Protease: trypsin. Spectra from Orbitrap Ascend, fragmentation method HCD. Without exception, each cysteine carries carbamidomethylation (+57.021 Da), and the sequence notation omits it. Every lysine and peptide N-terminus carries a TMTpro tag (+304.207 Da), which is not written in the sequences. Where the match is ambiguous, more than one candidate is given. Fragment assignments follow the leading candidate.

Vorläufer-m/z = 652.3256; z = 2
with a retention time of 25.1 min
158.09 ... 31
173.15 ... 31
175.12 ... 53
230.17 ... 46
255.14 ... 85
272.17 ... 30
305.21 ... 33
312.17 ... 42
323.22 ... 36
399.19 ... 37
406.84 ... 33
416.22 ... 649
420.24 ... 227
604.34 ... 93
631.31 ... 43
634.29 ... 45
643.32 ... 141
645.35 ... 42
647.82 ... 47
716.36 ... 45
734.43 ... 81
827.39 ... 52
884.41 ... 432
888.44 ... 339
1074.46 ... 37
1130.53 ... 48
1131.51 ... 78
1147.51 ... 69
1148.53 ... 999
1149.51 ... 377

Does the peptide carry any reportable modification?
No.

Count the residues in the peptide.
It contains 11 residues.

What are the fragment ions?
| m/z | ion |
|---|---|
| 158.09 | y1-NH3+ |
| 175.12 | y1+ |
| 255.14 | y2-NH3+ |
| 272.17 | y2+ |
| 312.17 | y3-NH3+ |
| 399.19 | y4-NH3+ |
| 416.22 | y4+ |
| 420.24 | b1+ |
| 643.32 | precursor-H2O++ |
| 645.35 | b4+ |
| 827.39 | y9+ |
| 884.41 | y10+ |
| 888.44 | b7+ |

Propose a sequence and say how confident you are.
DGPAAGDSGPR (99%)

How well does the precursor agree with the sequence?
The calculated m/z equals 652.3317; accordingly, the error equals -9.4 ppm.

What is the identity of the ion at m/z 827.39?
At m/z 827.39 the ion is y9+, which denotes the last 9 residues (PAAGDSGPR), charge 1+.